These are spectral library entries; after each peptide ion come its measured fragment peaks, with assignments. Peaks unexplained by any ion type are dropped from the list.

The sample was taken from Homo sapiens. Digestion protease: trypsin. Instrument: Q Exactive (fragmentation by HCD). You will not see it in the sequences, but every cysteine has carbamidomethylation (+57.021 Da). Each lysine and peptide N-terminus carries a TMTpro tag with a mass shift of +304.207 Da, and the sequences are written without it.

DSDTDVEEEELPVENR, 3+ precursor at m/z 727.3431
102.06, 21 "imm(E)"
169.13, 14 "int(PV-CO)"
175.12, 14 "y1"
197.13, 9 "int(PV)"
229.12, 6 "int(VE)"
231.10, 8 "int(EE-CO)"
241.08, 29 "int(EE-H2O)"
259.09, 23 "int(EE)"
272.13, 7 "y2-NH3"
289.16, 22 "y2"
305.21, 5 "tag ion"
307.67, 7 "y5(2+)"
326.17, 6 "int(PVE)"
418.20, 8 "y3"
420.24, 12 "b1"
507.27, 6 "b2"
517.27, 7 "y4"
597.30, 9 "y5-NH3"
614.32, 72 "y5"
622.30, 20 "b3"
705.34, 5 "b4-H2O"
723.35, 7 "b4"
837.37, 5 "y14(2+)"
838.37, 100 "b5"
856.45, 12 "y7"
937.44, 19 "b6"
985.49, 9 "y8"
1066.49, 11 "b7"
1114.54, 7 "y9"
How sure: confident

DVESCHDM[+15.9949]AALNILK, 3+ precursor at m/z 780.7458
110.07, 63 "imm(H)"
200.14, 15 "int(LN-CO)"
228.13, 17 "int(LN)"
253.09, 13 "int(HD)"
305.21, 16 "tag ion"
341.22, 6 "int(LNI)"
420.24, 23 "b1"
451.32, 61 "y1"
516.74, 11 "b6(2+)"
519.31, 11 "b2"
564.40, 48 "y2"
565.25, 5 "b7-H2O(2+)"
574.25, 100 "b7(2+)"
647.77, 42 "b8(2+)"
648.35, 23 "b3"
677.49, 15 "y3"
683.29, 26 "b9(2+)"
718.81, 13 "b10(2+)"
735.38, 17 "b4"
791.53, 21 "y4"
867.42, 11 "a5"
877.40, 6 "b5-H2O"
895.41, 24 "b5"
904.61, 9 "y5"
975.65, 6 "y6"
How sure: confident

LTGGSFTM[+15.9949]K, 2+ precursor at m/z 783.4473
120.08, 45 "imm(F)"
305.21, 92 "tag ion"
390.30, 52 "a1"
418.30, 100 "b1"
451.32, 82 "y1"
519.35, 27 "b2"
534.36, 35 "y2-CH4SO"
635.41, 27 "y3-CH4SO"
692.43, 17 "a5"
720.42, 29 "b5"
751.45, 89 "precursor-CH4SO(2+)"
867.49, 27 "b6"
968.54, 34 "b7"
983.55, 25 "y7-CH4SO"
1084.60, 33 "y8-CH4SO"
How sure: confident

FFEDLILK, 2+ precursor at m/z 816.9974
120.08, 31 "imm(F)"
305.21, 37 "tag ion"
392.15, 10 "int(FED)"
424.29, 22 "a1"
451.32, 100 "y1"
452.28, 39 "b1"
564.40, 34 "y2"
599.35, 13 "b2"
677.49, 15 "y3"
728.39, 12 "b3"
790.57, 12 "y4"
843.42, 72 "b4"
956.51, 42 "b5"
1069.59, 26 "b6"
How sure: confident

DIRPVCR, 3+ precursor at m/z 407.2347
112.09, 26 "imm(R-NH3)"
158.09, 11 "y1-NH3"
169.13, 13 "int(PV-CO)"
175.12, 35 "y1"
197.13, 8 "int(PV)"
266.14, 10 "y4(2+)"
270.19, 16 "int(IR)"
305.21, 5 "tag ion"
318.12, 20 "y2-NH3"
335.15, 10 "y2"
335.68, 4 "y5-NH3(2+)"
344.19, 7 "y5(2+)"
357.16, 5 "int(PVC)"
400.73, 95 "y6(2+)"
420.24, 67 "b1"
434.22, 9 "y3"
466.31, 10 "int(IRPV)"
514.24, 15 "y4-NH3"
531.27, 100 "y4"
670.34, 11 "y5-NH3"
783.43, 4 "y6-NH3"
How sure: confident